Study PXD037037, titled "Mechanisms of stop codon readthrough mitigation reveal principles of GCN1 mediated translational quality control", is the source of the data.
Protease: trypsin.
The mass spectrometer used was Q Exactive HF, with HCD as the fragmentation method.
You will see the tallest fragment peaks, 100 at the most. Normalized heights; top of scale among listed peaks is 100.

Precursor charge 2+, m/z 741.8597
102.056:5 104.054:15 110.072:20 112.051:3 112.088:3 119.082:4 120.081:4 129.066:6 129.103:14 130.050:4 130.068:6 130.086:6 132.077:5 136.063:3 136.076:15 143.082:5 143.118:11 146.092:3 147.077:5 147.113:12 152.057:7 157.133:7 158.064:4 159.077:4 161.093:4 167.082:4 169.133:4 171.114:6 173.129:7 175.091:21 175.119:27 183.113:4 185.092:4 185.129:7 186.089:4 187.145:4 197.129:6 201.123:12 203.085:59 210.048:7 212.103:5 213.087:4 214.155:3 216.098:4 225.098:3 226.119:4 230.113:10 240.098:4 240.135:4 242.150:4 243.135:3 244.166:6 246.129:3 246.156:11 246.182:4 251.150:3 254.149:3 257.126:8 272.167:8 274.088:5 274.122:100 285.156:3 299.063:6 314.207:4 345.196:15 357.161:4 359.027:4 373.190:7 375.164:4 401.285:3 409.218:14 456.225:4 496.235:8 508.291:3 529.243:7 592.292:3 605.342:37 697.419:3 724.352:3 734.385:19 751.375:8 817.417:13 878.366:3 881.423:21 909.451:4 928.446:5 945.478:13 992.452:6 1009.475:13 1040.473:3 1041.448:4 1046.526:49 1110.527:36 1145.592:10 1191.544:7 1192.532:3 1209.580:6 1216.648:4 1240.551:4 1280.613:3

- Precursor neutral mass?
  The m/z less the proton mass (1.00728), all multiplied by 2, is 1481.705 Da.

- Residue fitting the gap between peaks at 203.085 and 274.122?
  Here the gap is 71.037, a match for alanine (A) with its residue mass of 71.037.

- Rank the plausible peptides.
  * MAAVTQM(ox)EPVYAR [0.99]

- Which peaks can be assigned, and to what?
  175.119: y1 | 246.156: y2 | 409.218: y3 | 508.291: y4 | 605.342: y5 | 734.385: y6 | 881.423: y7 | 1009.475: y8 | 1110.527: y9 | 1209.580: y10 | 1280.613: y11 | 203.085: b2 | 274.122: b3 | 373.190: b4 | 878.366: b8 | 817.417: y7-CH4SO | 945.478: y8-CH4SO | 992.452: y8-NH3 | 496.235: y8-H2O(2+) | 1046.526: y9-CH4SO | 1145.592: y10-CH4SO | 456.225: b5-H2O | 175.091: a2 | 246.129: a3 | 345.196: a4 | 143.082: internal AA | 143.118: internal AV-CO | 169.133: internal PV-CO | 171.114: internal AV | 173.129: internal VT-CO | 183.113: internal VT-H2O | 197.129: internal PV | 201.123: internal VT | 212.103: internal TQ-H2O | 230.113: internal TQ | 242.150: internal AAV | 102.056: imm E | 104.054: imm M | 112.088: imm R-NH3 | 136.076: imm Y